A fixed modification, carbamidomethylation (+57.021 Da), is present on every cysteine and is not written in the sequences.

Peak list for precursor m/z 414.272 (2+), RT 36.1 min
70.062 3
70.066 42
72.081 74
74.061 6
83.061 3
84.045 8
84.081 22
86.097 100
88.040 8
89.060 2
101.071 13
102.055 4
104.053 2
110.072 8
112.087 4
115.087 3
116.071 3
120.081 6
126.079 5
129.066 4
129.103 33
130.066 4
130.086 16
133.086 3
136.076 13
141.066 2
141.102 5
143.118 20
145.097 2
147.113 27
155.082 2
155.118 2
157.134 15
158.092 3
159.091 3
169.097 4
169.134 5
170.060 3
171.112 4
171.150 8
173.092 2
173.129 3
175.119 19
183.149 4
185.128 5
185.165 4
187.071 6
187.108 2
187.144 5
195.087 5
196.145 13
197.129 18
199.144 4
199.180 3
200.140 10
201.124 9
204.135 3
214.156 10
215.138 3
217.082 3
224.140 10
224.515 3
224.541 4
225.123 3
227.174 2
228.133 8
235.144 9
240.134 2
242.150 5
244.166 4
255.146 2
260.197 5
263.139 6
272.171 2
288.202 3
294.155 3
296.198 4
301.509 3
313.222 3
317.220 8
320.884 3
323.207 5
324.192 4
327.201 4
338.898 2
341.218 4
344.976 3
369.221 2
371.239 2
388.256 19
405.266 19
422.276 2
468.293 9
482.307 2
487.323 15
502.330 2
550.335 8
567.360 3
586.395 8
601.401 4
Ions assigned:
mz,ion
72.081,imm(V)
84.045,imm(Q-NH3)
84.081,imm(K-NH3)
86.097,imm(L/I)
101.071,a1+
129.066,int AG
129.103,y1-H2O+
130.086,y1-NH3+
143.118,int VA-CO
147.113,y1+
171.112,int VA
171.150,int VV-CO
199.144,int VV
214.156,a2+
224.140,b2-H2O+
225.123,b2-NH3+
228.133,int VAG
242.150,b2+
244.166,y5++
260.197,y2+
313.222,a3+
317.220,y3+
323.207,b3-H2O+
324.192,b3-NH3+
327.201,int VVAG
341.218,b3+
388.256,y4+
405.266,p-H2O++
422.276,b4-H2O+
487.323,y5+
550.335,b6-H2O+
586.395,y6+
Candidate: QLVVAGIK, probability 99%
Calculated mass: 826.5276 Da
Matched intensity: 57%
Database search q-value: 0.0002

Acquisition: The sample was obtained from Streptomyces peucetius subsp. caesius. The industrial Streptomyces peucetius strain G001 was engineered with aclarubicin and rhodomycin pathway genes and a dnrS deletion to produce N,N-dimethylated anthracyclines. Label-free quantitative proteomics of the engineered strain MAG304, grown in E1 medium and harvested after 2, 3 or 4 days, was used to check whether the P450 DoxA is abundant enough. Digested with trypsin. Recorded with HCD fragmentation (instrument: Q Exactive HF).